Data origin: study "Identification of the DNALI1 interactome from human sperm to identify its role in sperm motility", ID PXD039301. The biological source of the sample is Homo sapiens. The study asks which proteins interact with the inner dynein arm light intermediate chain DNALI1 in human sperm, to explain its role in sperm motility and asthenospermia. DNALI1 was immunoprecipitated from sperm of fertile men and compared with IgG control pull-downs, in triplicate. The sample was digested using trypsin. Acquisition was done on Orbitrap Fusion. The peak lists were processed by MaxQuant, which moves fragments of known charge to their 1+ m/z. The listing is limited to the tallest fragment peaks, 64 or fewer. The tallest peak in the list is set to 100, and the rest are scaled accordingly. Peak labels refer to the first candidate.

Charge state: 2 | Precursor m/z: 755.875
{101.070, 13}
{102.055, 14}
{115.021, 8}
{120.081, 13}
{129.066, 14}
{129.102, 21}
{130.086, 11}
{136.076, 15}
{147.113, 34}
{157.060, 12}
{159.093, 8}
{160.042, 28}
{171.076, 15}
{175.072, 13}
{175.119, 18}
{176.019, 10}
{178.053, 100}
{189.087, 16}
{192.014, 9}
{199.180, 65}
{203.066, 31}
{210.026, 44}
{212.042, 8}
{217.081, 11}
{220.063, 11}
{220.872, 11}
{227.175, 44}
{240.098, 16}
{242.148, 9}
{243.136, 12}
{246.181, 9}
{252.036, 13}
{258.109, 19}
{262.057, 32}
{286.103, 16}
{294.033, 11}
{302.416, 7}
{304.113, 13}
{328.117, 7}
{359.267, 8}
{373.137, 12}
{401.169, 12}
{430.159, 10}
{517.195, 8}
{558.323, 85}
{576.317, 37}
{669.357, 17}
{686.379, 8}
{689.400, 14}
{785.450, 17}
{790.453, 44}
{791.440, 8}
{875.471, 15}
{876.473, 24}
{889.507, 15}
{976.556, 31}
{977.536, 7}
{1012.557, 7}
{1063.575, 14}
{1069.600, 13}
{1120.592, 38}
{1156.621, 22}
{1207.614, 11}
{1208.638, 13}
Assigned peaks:
m/z 147.11: y1
m/z 246.18: y2
m/z 359.27: y3
m/z 576.32: y5
m/z 689.40: y6
m/z 790.45: y7
m/z 889.51: y8
m/z 976.56: y9
m/z 1063.58: y10
m/z 1120.59: y11
m/z 1207.61: y12
m/z 203.07: b2
m/z 304.11: b3
m/z 129.10: y1-H2O
m/z 130.09: y1-NH3
m/z 286.10: b3-H2O
m/z 373.14: b4-H2O
m/z 430.16: b5-H2O
m/z 517.20: b6-H2O
m/z 175.07: a2
Ranked matches:
1. SDTSGSSVTLGC(+57.02)LVK - 99%
Mods: carbamidomethylation on C12; Molecular formula: C61H107N17O25S; Explained intensity: 31%